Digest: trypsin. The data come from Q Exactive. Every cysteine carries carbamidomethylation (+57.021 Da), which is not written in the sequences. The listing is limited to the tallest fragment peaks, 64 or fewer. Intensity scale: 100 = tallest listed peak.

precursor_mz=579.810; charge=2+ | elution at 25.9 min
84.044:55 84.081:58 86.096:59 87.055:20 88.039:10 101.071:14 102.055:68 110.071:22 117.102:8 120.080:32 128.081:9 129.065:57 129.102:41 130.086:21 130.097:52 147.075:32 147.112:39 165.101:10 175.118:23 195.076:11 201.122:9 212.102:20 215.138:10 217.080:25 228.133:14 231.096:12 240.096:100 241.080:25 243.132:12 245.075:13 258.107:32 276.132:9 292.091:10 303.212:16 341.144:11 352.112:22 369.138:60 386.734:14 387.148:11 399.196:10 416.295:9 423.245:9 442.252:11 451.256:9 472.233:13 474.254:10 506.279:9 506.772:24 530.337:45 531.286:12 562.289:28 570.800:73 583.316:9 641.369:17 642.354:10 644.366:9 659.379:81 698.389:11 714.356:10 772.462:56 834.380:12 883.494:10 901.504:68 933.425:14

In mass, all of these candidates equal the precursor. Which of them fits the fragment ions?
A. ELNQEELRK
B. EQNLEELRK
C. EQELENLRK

Result: C, EQELENLRK.

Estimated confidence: 0.99
Assigned peaks:
* 240.096 = b2-H2O
* 659.379 = y5
* 570.800 = precursor-H2O 2+
* 102.055 = a1
* 901.504 = y7
* 369.138 = b3-H2O
* 86.096 = imm. L/I
* 84.081 = imm. K-NH3
* 772.462 = y6
* 84.044 = imm. E-H2O
* 530.337 = y4
* 129.102 = y1-H2O
* 147.112 = y1
* 258.107 = b2
* 241.080 = b2-NH3
* 506.772 = y8-NH3 2+
* 130.086 = y1-NH3
* 87.055 = imm. N
* 641.369 = y5-H2O
* 303.212 = y2
* 228.133 = internal NL
* 386.734 = y6 2+
* 101.071 = imm. Q
* 243.132 = internal EL
* 387.148 = b3
* 442.252 = y7-H2O 2+
* 642.354 = y5-NH3
* 883.494 = y7-H2O
* 215.138 = internal EL-CO
* 416.295 = y3
* 451.256 = y7 2+
* 506.279 = y8-H2O 2+